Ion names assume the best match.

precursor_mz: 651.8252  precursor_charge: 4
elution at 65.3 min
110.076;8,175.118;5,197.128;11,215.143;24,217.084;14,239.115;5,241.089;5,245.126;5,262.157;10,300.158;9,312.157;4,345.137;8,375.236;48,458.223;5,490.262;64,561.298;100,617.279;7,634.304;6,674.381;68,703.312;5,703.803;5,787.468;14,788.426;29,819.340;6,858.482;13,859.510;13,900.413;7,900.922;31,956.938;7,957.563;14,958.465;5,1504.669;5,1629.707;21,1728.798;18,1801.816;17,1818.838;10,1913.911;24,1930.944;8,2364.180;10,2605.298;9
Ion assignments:
| m/z | ion |
|---|---|
| 175.118 | y1 +R |
| 375.236 | y3 +LS |
| 490.262 | y4 +D |
| 561.298 | y5 +A |
| 674.381 | y6 +L |
| 787.468 | y7 +I |
| 957.563 | y9 +VA |
| 1930.944 | b17 |
| 245.126 | y2-NH3 |
| 312.157 | b3-H2O |
| 1629.707 | b14-H2O |
| 1728.798 | b15-H2O |
| 900.413 | b16-H2O 2+ |
| 1913.911 | b17-NH3 |
| 956.938 | b17-H2O 2+ |
| 217.084 | internal-SE |
| 239.115 | internal-TH |
| 300.158 | internal-LEG |
| 345.137 | internal-SEQ |
| 458.223 | internal-ISEQ |
Ranking:
1. EISEQLEGHETHEQVAILADLSR (prob. 0.90)
Error: -4.2 ppm
Explained intensity: 66%
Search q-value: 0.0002
Observed mass: 2603.272 Da
Residues the ladder does not order: E1-Q14, V15-A16, L21-S22

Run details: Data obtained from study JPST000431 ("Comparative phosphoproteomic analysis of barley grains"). Conditions of this sample: organism: Hordeum vulgare; material: seed embryo; extract: phosphopeptide enrichment (HAMMOC). The digest was prepared with trypsin. MS used: TripleTOF 5600.